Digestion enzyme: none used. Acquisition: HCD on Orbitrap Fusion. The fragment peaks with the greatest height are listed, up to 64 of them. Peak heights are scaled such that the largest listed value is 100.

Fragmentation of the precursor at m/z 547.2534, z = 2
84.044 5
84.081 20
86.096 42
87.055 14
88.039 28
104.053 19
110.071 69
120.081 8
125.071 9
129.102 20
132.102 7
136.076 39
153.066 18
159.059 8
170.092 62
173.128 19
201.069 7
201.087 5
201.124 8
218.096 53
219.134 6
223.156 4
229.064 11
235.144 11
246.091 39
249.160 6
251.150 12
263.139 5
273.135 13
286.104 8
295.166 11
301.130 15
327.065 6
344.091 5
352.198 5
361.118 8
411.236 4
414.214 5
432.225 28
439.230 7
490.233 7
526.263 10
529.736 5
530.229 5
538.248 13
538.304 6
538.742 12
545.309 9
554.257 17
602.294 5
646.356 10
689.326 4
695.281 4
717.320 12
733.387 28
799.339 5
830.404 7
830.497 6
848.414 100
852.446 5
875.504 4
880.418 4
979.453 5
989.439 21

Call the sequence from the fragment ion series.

Precursor m/z 547.2534 at 2+ works out to 1092.492 Da neutral mass.

y ions, from the C-terminus, starting at water plus a proton (19.018):
y1 132.102: +113.084 = L/I
y2 295.166: +163.064 = Y
y3 432.225: +137.059 = H
y4 545.309: +113.084 = L/I
y5 646.356: +101.047 = T
y6 733.387: +87.031 = S
y7 848.414: +115.027 = D
y8 979.453: +131.039 = M
The gap from the last y ion to the whole peptide (MH+) is 114.05, which corresponds to N

Reading the b ions from the N-terminus, with a proton (1.007) as the start:
b2 246.091: +245.084 = a gap that fits M + N (order open)
b3 361.118: +115.027 = D
b 799.339: +438.221 = a stretch that the mass alone does not identify
Step from the final b ion to the whole peptide (MH+ - H2O): 276.15 = a gap that fits L/I + Y (order open)

NMDSTLHYI is the matched peptide, and its calculated mass is 1092.491 Da. The ladders do not distinguish L from I.

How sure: 99%
What each peak is: immonium L/I 86.096 | a1 87.055 | immonium D 88.039 | immonium M 104.053 | immonium H 110.071 | y1 132.102 | immonium Y 136.076 | a2 218.096 | int LH-CO 223.156 | b2-NH3 229.064 | b2 246.091 | int LH 251.150 | int HY-CO 273.135 | y2 295.166 | int HY 301.130 | b3-NH3 344.091 | int TLH 352.198 | b3 361.118 | y3-H2O 414.214 | y3 432.225 | int STLH 439.230 | y8 2+ 490.233 | prec-H2O 2+ 538.248 | prec-NH3 2+ 538.742 | y4 545.309 | y5 646.356 | y6 733.387 | b7 799.339 | y7-H2O 830.404 | y7 848.414 | y8 979.453